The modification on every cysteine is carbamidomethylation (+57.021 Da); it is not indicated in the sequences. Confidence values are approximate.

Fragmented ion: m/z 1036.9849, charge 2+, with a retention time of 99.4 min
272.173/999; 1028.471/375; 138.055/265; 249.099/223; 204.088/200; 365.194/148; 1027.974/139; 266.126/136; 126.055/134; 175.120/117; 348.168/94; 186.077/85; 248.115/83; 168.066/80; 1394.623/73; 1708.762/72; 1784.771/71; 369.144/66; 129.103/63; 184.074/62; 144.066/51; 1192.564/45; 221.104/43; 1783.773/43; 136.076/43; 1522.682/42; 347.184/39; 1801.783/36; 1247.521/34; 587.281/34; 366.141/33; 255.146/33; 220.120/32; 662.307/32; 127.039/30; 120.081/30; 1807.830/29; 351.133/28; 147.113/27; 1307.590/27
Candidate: QHVWQSDANSFSVAEDPR
Match confidence: high
PTMs: none
Explained intensity: 70%
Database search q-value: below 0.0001
Species: Bombyx mori
Stretches of unproven order: Q1-H2, A8-V13, A14-D16
Peak labels: 120.08: F immonium | 175.12: y1 | 248.12: b2-H2O | 249.10: b2-NH3 | 255.15: y2-NH3 | 266.13: b2 | 272.17: y2 | 347.18: b3-H2O | 348.17: b3-NH3 | 365.19: b3 | 587.28: y5 | 662.31: b5-NH3 | 1027.97: prec-H2O++ | 1028.47: prec-NH3++ | 1192.56: y11 | 1307.59: y12 | 1394.62: y13 | 1522.68: y14 | 1708.76: y15 | 1783.77: b16-H2O | 1784.77: b16-NH3 | 1801.78: b16 | 1807.83: y16

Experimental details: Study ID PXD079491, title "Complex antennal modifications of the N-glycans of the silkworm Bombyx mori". Sample source (organism): Bombyx mori. Recorded for this sample: extract: HILIC glycopeptide enrichment, trypsin in-solution digest. Protease: trypsin. Note that the data were acquired on Q Exactive HF with HCD fragmentation.